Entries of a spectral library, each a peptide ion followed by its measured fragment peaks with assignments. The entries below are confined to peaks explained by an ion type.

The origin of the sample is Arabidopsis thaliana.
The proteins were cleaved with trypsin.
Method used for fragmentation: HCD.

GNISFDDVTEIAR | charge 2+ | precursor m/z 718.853
- 120.081/27 = immonium F
- 155.045/30 = b2-17
- 172.071/100 = b2
- 175.119/22 = y1
- 183.113/13 = internal-IS-18
- 200.139/4 = internal-NI-28
- 201.123/12 = internal-IS
- 207.112/12 = internal-SF-28
- 228.134/5 = internal-NI
- 235.107/36 = internal-SF
- 246.156/16 = y2
- 257.160/17 = a3
- 263.103/10 = internal-FD
- 268.128/4 = b3-17
- 285.155/13 = b3
- 355.161/12 = b4-17
- 359.238/24 = y3
- 372.187/8 = b4
- 378.127/4 = internal-FDD
- 488.281/12 = y4
- 589.327/33 = y5
- 688.396/36 = y6
- 803.421/32 = y7
- 918.451/35 = y8
- 1065.523/24 = y9
- 1152.549/40 = y10
Estimated confidence: 0.99

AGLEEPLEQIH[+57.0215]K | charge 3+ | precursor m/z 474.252
- 129.066/31 = b2
- 129.102/24 = y1-18
- 130.086/19 = y1-17
- 143.118/100 = internal-GL-28
- 147.113/14 = y1
- 171.113/46 = internal-GL
- 183.149/73 = internal-PL-28
- 211.143/37 = internal-PL
- 215.139/46 = internal-LE-28
- 231.097/26 = internal-EE-28
- 241.082/28 = internal-EE-18
- 242.150/11 = b3
- 243.134/48 = internal-LE
- 259.093/27 = internal-EE
- 300.155/13 = internal-GLE
- 308.170/21 = internal-IH[+57.0215]
- 323.182/52 = y2-18
- 340.186/18 = internal-EPL
- 341.193/76 = y2
- 412.734/11 = y6^2+
- 452.256/13 = y7-18^2+
- 454.279/23 = y3
- 461.261/99 = y7^2+
- 468.246/12 = precursor-18^3+
- 516.779/29 = y8-18^2+
- 565.315/12 = y4-17
- 582.336/22 = y4
- 693.364/22 = y5-18
- 711.378/51 = y5
- 775.407/12 = internal-PLEQIH[+57.0215]
- 824.456/26 = y6
- 921.515/41 = y7
Estimated confidence: 0.90